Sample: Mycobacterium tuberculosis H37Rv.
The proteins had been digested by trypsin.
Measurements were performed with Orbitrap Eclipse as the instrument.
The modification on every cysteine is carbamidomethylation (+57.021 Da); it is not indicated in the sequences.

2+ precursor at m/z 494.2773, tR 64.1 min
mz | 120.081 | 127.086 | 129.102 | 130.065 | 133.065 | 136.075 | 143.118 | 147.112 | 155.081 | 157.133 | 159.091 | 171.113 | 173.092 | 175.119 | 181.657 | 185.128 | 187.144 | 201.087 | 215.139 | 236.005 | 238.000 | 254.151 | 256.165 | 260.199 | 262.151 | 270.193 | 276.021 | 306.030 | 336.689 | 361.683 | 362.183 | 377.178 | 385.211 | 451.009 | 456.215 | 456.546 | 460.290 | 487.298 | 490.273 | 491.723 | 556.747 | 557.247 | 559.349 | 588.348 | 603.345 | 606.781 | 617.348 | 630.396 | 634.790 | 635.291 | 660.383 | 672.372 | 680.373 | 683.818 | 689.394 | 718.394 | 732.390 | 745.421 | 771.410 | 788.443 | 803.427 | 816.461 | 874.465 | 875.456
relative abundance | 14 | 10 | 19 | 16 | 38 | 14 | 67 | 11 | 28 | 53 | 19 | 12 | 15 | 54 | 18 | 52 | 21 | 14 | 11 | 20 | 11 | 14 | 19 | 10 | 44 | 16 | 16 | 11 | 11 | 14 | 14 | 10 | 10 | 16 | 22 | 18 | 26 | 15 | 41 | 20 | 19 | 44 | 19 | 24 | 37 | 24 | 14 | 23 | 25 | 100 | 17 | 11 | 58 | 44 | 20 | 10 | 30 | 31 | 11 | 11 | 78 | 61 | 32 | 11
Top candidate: LAAELLDSR (firm, 99%)
Mods: none | Elemental formula: C42H74N12O15 | Precursor mass error: +0.4 ppm | Intensity explained: 26% | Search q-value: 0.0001 | Taxon: Mycobacterium tuberculosis | Observed mass: 986.540 Da | Residues whose order the peaks leave open: none
Ion assignments:
157.13: a2
175.12: y1
185.13: b2
256.17: b3
262.15: y2
377.18: y3
385.21: b4
603.35: y5
732.39: y6
803.43: y7
874.47: y8
Further peaks fit a co-eluting peptide: GIADAVTIAR (2+, m/z 493.79): b2 171.11, y4 460.29, y6 630.40, y7 745.42, y8 816.46